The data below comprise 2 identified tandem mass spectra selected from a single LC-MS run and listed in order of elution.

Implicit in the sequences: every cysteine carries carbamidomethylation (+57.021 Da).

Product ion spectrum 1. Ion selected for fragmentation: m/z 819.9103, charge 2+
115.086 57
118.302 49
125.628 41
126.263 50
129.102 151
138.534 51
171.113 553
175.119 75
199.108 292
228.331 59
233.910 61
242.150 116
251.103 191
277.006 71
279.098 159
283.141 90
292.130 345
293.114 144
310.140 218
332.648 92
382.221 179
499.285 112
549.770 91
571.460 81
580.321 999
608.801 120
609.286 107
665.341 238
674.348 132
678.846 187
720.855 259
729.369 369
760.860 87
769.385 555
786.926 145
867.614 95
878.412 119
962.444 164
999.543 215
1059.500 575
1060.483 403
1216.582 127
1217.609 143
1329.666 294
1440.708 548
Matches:
1. TPPQRPPPQGCLQY - 0.98
Error: +4.7 ppm
Intensity explained: 70%
Termini: one end was not made by the enzyme
Assigned peaks: [(310.140, "y2"), (962.444, "y8"), (1059.500, "y9"), (1440.708, "y12"), (720.855, "y12 2+"), (769.385, "y13 2+"), (199.108, "b2"), (580.321, "b5"), (999.543, "b9"), (1216.582, "b11"), (608.801, "b11 2+"), (1329.666, "b12"), (665.341, "b12 2+"), (729.369, "b13 2+"), (292.130, "y2-H2O"), (293.114, "y2-NH3"), (760.860, "y13-NH3 2+"), (171.113, "a2"), (242.150, "internal-LQ"), (283.141, "internal-PQG"), (382.221, "internal-PQR")]

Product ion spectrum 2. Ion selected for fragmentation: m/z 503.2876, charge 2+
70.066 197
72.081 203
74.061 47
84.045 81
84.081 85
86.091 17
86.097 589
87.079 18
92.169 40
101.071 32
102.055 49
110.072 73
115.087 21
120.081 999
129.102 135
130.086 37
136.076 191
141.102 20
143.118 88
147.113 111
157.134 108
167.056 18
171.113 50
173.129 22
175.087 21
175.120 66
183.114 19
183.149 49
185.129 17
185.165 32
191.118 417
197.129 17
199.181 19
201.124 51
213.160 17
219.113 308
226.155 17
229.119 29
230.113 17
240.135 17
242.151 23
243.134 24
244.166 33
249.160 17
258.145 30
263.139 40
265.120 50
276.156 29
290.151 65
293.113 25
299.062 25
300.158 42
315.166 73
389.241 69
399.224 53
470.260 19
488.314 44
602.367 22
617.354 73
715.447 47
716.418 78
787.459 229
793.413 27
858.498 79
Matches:
1. FAAVEVLEK - 0.99
Error: +6.4 ppm
Intensity explained: 74%
Termini: one end was not made by the enzyme
Assigned peaks: [(147.113, "y1"), (276.156, "y2"), (389.241, "y3"), (488.314, "y4"), (617.354, "y5"), (716.418, "y6"), (787.459, "y7"), (858.498, "y8"), (219.113, "b2"), (290.151, "b3"), (129.102, "y1-H2O"), (130.086, "y1-NH3"), (258.145, "y2-H2O"), (191.118, "a2"), (143.118, "internal-AV-CO"), (171.113, "internal-AV"), (185.165, "internal-VL-CO"), (201.124, "internal-VE-CO"), (213.160, "internal-VL"), (229.119, "internal-VE"), (242.151, "internal-AAV"), (243.134, "internal-LE"), (300.158, "internal-AVE"), (399.224, "internal-AVEV"), (72.081, "immonium V"), (84.045, "immonium E-H2O"), (84.081, "immonium K-NH3"), (86.097, "immonium L/I"), (102.055, "immonium E"), (120.081, "immonium F")]

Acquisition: Biological source: Mus musculus. Digestion protease: trypsin. Instrument and fragmentation method: Q Exactive, HCD.